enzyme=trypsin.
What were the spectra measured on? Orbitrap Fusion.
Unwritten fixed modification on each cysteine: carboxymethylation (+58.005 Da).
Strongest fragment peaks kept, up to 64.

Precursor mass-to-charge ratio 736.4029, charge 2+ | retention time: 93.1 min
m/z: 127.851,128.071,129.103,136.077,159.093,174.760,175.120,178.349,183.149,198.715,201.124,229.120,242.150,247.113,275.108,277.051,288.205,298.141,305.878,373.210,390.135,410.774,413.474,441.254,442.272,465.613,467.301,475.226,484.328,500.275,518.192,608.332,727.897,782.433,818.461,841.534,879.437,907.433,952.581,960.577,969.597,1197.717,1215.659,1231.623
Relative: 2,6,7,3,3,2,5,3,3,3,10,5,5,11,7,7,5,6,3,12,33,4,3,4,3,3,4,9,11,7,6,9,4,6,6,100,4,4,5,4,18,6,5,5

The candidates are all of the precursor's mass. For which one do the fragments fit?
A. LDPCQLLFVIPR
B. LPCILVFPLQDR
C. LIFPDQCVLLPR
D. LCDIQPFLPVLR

Option D: LCDIQPFLPVLR. How many b and y ions does each candidate match? 3 for A, 1 for B, 1 for C and 8 for D.

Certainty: 0.99
Peaks accounted for:
ion	m/z
y(1)	175.12
y(2)	288.21
y(4)	484.33
y(7)	841.53
y(8)	969.60
y(10)	1197.72
b(2)	275.11
b(3)	390.14
y(4)-NH3	467.30
a(2)	247.11
precursor-NH3++	727.90
int. DI-CO	201.12
int. DI	229.12
int. IQ	242.15
int. CD	277.05
int. CDIQ	518.19